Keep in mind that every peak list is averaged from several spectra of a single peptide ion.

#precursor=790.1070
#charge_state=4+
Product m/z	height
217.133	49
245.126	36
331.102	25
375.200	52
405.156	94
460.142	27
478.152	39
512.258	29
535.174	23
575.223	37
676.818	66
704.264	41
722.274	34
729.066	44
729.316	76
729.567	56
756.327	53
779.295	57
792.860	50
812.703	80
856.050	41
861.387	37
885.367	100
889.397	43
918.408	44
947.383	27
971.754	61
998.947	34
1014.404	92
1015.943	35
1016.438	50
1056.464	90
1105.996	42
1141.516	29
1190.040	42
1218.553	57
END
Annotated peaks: y(3) 375.20 | y(4) 512.26 | y(6) 756.33 | y(7) 885.37 | y(8) 1014.40 | y(13)++ 792.86 | y(14)++ 861.39 | y(16)++ 998.95 | y(17)++ 1056.46 | y(18)++ 1106.00 | y(19)++ 1141.52 | y(20)++ 1190.04 | y(21)++ 1218.55 | y(21)+++ 812.70 | y(23)+++ 889.40 | y(24)+++ 918.41 | y(25)+++ 971.75 | y(25)++++ 729.07 | b(2) 245.13 | b(3) 405.16 | b(6) 722.27 | b(7) 779.30 | b(9) 947.38 | b(18)++ 1015.94 | b(5)-H2O 575.22 | b(6)-H2O 704.26 | a(2) 217.13 | internal-C[+57.0215]STE 478.15 | y(25)++++ isotope 729.32 | y(25)++++ 2nd isotope 729.57 | b(18)++ isotope 1016.44
Hits:
1) MLC[+57.0215]STEGPAVDFQHPVFNIEEDEHPMK (99%)
Modified residues: carbamidomethylation on C3; Chemical formula: C137H205N35O45S3; Theoretical neutral mass: 3156.3991 Da; Residues whose order the peaks leave open: M1-L2, T5-E6, F12-Q13, P15-N18, D22-E23, P25-K27

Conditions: This sample is of Zea mays origin. Ion dissociation was performed by CID.